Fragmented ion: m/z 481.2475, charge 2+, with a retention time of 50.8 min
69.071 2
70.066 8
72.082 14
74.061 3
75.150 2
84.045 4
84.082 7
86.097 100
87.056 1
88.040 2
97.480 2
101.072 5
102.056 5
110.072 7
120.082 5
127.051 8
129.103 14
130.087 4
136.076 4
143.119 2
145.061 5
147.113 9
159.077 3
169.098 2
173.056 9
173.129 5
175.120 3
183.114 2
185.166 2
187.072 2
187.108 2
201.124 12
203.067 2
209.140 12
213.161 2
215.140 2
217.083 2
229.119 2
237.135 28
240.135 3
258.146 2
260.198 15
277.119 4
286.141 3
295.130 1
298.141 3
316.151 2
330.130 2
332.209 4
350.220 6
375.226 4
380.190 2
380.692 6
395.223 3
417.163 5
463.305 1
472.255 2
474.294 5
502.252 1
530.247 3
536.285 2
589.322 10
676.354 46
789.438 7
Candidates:
* GDISDVDLK (secure)
Error: +4.2 ppm; Explained intensity: 66%; Backbone bonds with an ion: 7 of 8; Specificity: one end was not made by the enzyme; Residues whose order the peaks leave open: G1-D2
Assignments: Imm-V at 72.082, Imm-K-NH3 at 84.082, Imm-L/I at 86.097, Imm-D at 88.040, y1-H2O at 129.103, y1-NH3 at 130.087, a2 at 145.061, y1 at 147.113, b2 at 173.056, int IS-CO at 173.129, int IS-H2O at 183.114, int IS at 201.124, int SD at 203.067, int DI at 229.119, a3 at 258.146, y2 at 260.198, b3 at 286.141, int DIS-H2O at 298.141, int DIS at 316.151, int DVD at 330.130, y3 at 375.226, y7++ at 395.223, int SDVD at 417.163, y4 at 474.294, y5 at 589.322, y6 at 676.354, y7 at 789.438

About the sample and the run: Digestion protease: trypsin. Note that the data were acquired on Q Exactive with HCD fragmentation.